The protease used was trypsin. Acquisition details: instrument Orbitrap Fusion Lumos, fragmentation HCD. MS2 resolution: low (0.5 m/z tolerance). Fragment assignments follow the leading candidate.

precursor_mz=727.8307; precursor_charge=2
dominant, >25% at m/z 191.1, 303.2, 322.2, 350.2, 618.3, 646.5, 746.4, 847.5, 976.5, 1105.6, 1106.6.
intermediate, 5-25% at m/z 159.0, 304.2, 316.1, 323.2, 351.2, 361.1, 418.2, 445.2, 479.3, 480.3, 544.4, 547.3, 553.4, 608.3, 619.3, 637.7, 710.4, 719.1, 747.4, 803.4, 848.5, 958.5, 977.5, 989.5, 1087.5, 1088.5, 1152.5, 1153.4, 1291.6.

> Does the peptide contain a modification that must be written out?
Modifications to report: none.

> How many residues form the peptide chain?
11 residues in total.

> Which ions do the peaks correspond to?
303.2 is y2, 418.2 is y3, 547.3 is y4, 618.3 is y5, 746.4 is y6, 847.5 is y7, 976.5 is y8, 1105.6 is y9, 553.4 is y9^2+, 1291.6 is y10, 646.5 is y10^2+, 350.2 is b2, 479.3 is b3, 608.3 is b4, 1152.5 is b9, 958.5 is y8-H2O, 1087.5 is y9-H2O, 544.4 is y9-H2O^2+, 322.2 is a2, 719.1 is precursor-H2O^2+, 159.0 is W immonium, 351.2 is b2 isotope, 480.3 is b3 isotope, 619.3 is y5 isotope, 747.4 is y6 isotope, 848.5 is y7 isotope, 977.5 is y8 isotope, 1106.6 is y9 isotope, 1153.4 is b9 isotope

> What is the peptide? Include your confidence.
YWEETKAEDQR (0.99)

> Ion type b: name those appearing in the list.
b2, b3, b4 and b9.